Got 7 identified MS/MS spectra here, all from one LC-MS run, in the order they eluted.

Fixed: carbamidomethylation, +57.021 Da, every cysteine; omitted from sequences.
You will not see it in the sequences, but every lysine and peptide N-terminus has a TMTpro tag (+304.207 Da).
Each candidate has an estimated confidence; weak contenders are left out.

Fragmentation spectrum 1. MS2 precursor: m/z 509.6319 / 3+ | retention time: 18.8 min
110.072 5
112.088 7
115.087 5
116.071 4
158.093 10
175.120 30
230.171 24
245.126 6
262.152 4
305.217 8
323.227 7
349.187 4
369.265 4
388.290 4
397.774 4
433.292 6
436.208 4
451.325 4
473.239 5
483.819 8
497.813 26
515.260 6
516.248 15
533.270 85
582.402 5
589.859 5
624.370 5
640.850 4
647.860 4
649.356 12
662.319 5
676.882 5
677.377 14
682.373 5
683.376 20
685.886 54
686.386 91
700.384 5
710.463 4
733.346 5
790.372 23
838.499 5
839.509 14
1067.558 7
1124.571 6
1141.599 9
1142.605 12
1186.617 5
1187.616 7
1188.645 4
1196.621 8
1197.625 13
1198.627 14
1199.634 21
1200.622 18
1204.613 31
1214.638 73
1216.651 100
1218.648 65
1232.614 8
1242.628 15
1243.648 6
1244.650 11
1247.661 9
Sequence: KGAEPSSSR
Match probability: 99%
Precursor mass error: +1.9 ppm; Bonds covered: 8 of 8; Protein: TBC1 domain family member 17 (Tbc1d17, Q8BYH7); Taxon: Mus musculus; Order not fixed by the main ion series: none
Identified fragments: 175.120 is y1 +R; 262.152 is y2 +S; 349.187 is y3 +S; 436.208 is y4 +S; 533.270 is y5 +P; 662.319 is y6 +E; 733.346 is y7 +A; 790.372 is y8 +G; 369.265 is b1++ +K; 397.774 is b2++ +G; 433.292 is b3++ +A; 497.813 is b4++ +E; 589.859 is b6++ +PS; 676.882 is b8++ +SS; 158.093 is y1-NH3; 245.126 is y2-NH3; 515.260 is y5-H2O; 516.248 is y5-NH3; 624.370 is b7-H2O++; 112.088 is immonium R-NH3; 305.217 is intact tag

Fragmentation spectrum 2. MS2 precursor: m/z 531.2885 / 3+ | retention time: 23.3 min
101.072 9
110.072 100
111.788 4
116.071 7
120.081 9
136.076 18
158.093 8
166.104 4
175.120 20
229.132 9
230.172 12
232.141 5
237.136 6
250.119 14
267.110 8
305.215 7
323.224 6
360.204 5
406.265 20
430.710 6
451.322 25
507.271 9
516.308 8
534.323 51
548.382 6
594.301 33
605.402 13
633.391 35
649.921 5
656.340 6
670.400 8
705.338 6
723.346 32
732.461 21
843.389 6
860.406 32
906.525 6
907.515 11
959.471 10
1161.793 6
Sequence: TQVVHESFQGR
Match probability: 99%
Precursor mass error: -0.1 ppm; Bonds covered: 10 of 10; Protein: Myelin-associated glycoprotein (Mag, P20917); Taxon: Mus musculus; Order not fixed by the main ion series: none
Identified fragments: 175.120 is y1 +R; 232.141 is y2 +G; 360.204 is y3 +Q; 507.271 is y4 +F; 594.301 is y5 +S; 723.346 is y6 +E; 860.406 is y7 +H; 430.710 is y7++; 959.471 is y8 +V; 406.265 is b1 +T; 534.323 is b2 +Q; 633.391 is b3 +V; 732.461 is b4 +V; 158.093 is y1-NH3; 705.338 is y6-H2O; 516.308 is b2-H2O; 605.402 is a3; 237.136 is int. VH; 267.110 is int. HE; 101.072 is immonium Q; 110.072 is immonium H; 120.081 is immonium F; 305.215 is intact tag

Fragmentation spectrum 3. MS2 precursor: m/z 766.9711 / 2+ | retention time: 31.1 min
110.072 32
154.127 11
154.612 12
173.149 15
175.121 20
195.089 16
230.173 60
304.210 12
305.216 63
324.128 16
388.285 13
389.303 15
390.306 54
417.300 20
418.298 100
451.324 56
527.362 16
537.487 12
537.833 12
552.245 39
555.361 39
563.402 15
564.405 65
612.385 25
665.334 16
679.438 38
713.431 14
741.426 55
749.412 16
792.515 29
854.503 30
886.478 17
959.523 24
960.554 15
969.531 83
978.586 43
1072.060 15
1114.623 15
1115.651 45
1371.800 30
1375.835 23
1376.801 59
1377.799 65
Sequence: IHGEIDIK
Match probability: 99%
Precursor mass error: +3.7 ppm; Bonds covered: 7 of 7; Protein: Synapsin-1 (Syn1, O88935); Taxon: Mus musculus; Order not fixed by the main ion series: none
Identified fragments: 451.324 is y1 +K; 564.405 is y2 +I; 679.438 is y3 +D; 792.515 is y4 +I; 978.586 is y6 +GE; 1115.651 is y7 +H; 418.298 is b1 +I; 555.361 is b2 +H; 612.385 is b3 +G; 741.426 is b4 +E; 854.503 is b5 +I; 969.531 is b6 +D; 960.554 is y6-H2O; 390.306 is a1; 527.362 is a2; 713.431 is a4; 195.089 is int. HG; 110.072 is immonium H; 305.216 is intact tag

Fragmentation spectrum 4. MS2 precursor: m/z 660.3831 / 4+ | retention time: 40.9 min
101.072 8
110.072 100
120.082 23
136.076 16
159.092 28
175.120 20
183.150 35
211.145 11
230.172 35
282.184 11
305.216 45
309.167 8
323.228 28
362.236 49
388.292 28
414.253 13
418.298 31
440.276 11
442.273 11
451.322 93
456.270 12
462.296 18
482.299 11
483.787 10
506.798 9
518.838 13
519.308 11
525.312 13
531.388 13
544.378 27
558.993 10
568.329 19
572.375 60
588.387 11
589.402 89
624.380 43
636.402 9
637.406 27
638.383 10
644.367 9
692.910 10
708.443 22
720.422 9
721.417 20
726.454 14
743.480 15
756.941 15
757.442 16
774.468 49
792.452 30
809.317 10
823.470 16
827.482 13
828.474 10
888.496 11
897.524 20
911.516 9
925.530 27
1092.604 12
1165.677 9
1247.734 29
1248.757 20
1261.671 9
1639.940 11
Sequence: LLQDHTKEELDAWK
Match probability: 99%
Precursor mass error: +3.2 ppm; Bonds covered: 12 of 13; Protein: von Willebrand factor A domain-containing protein 8 (Vwa8, Q8CC88); Taxon: Mus musculus; Order not fixed by the main ion series: Q3-D4
Identified fragments: 451.322 is y1 +K; 637.406 is y2 +W; 708.443 is y3 +A; 823.470 is y4 +D; 418.298 is b1 +L; 531.388 is b2 +L; 774.468 is b4 +QD; 911.516 is b5 +H; 456.270 is b5++; 506.798 is b6++ +T; 482.299 is b7+++ +K; 525.312 is b8+++ +E; 568.329 is b9+++ +E; 644.367 is b11+++ +LD; 757.442 is b4-NH3; 792.452 is int. TKEE; 101.072 is immonium Q; 110.072 is immonium H; 159.092 is immonium W; 305.216 is intact tag

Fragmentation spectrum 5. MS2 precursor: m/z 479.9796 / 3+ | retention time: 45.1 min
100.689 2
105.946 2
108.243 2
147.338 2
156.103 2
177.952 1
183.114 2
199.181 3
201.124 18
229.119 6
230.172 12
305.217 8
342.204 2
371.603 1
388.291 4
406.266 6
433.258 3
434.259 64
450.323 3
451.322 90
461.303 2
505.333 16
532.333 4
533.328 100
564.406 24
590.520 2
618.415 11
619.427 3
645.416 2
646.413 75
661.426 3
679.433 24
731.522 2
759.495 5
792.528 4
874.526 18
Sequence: EVLLDIK
Match probability: 98%
Precursor mass error: +4.9 ppm; Bonds covered: 6 of 6; Order not fixed by the main ion series: none
Identified fragments: 451.322 is y1 +K; 564.406 is y2 +I; 679.433 is y3 +D; 792.528 is y4 +L; 434.259 is b1 +E; 533.328 is b2 +V; 646.413 is b3 +L; 759.495 is b4 +L; 874.526 is b5 +D; 661.426 is y3-H2O; 406.266 is a1; 505.333 is a2; 618.415 is a3; 201.124 is int. LD-CO; 229.119 is int. LD; 342.204 is int. LLD; 305.217 is intact tag

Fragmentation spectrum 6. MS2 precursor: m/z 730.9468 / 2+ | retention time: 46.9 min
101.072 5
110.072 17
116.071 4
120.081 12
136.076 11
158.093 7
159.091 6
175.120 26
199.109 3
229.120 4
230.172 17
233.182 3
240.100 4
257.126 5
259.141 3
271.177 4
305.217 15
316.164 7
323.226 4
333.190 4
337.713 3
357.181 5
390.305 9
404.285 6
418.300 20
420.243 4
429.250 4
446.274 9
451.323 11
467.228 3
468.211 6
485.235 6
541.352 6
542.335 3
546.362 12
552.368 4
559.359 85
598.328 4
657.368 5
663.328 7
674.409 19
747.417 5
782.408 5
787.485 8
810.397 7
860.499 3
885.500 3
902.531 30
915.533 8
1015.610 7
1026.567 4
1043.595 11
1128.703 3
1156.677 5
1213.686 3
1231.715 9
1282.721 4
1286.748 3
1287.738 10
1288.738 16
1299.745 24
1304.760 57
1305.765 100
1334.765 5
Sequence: LQQLDILGTR
Match probability: 99%
Precursor mass error: +7.3 ppm; Bonds covered: 7 of 9; Protein: F-box/LRR-repeat protein 4 (Fbxl4, Q8BH70); Taxon: Mus musculus; Order not fixed by the main ion series: L4-D5, G8-T9
Identified fragments: 175.120 is y1 +R; 333.190 is y3 +GT; 446.274 is y4 +L; 559.359 is y5 +I; 915.533 is y8 +QLD; 1043.595 is y9 +Q; 418.300 is b1 +L; 546.362 is b2 +Q; 674.409 is b3 +Q; 902.531 is b5 +LD; 1015.610 is b6 +I; 1128.703 is b7 +L; 1286.748 is b9 +GT; 158.093 is y1-NH3; 259.141 is y2-NH3; 316.164 is y3-NH3; 429.250 is y4-NH3; 541.352 is y5-H2O; 542.335 is y5-NH3; 271.177 is y5-H2O++; 657.368 is y6-NH3; 1026.567 is y9-NH3; 885.500 is b5-NH3; 390.305 is a1; 229.120 is int. LD; 257.126 is int. QQ; 357.181 is int. QLD; 485.235 is int. QQLD; 101.072 is immonium Q; 305.217 is intact tag

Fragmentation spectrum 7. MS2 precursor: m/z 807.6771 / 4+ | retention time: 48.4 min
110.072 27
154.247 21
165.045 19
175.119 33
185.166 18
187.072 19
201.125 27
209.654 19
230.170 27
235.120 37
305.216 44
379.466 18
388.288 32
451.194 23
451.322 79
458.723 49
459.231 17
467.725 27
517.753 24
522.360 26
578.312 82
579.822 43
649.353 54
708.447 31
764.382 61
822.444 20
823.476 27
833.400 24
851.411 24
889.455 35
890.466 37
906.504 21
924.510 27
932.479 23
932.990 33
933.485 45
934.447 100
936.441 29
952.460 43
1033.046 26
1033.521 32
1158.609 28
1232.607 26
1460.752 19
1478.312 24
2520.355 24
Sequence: ASDADSTVLSIGGSKPEDMLWFHR
Match probability: 90%
Precursor mass error: +6.7 ppm; Bonds covered: 8 of 23; Protein: HECT domain E3 ubiquitin protein ligase 4 (Hectd4, E9Q2E4); Taxon: Mus musculus; Order not fixed by the main ion series: A1-D3, V8-I11, G12-D18, M19-H23
Identified fragments: 175.119 is y1 +R; 889.455 is y6; 932.479 is y13++; 578.312 is b3 +ASD; 649.353 is b4 +A; 764.382 is b5 +D; 851.411 is b6 +S; 952.460 is b7 +T; 833.400 is b6-H2O; 934.447 is b7-H2O; 1033.521 is b8-H2O; 1460.752 is b13-H2O; 110.072 is immonium H; 305.216 is intact tag; 890.466 is y6 iso1

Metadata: The sample is from Mus musculus. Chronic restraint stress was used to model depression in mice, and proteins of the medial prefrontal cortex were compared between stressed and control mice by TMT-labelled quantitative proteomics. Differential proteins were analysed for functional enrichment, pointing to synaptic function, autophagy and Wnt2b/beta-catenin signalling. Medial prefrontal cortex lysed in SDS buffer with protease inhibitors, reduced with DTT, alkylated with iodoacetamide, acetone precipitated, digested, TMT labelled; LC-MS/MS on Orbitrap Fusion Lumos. Experimental condition: material: medial prefrontal cortex. The enzyme used for digestion was trypsin. Source instrument: Orbitrap Fusion Lumos.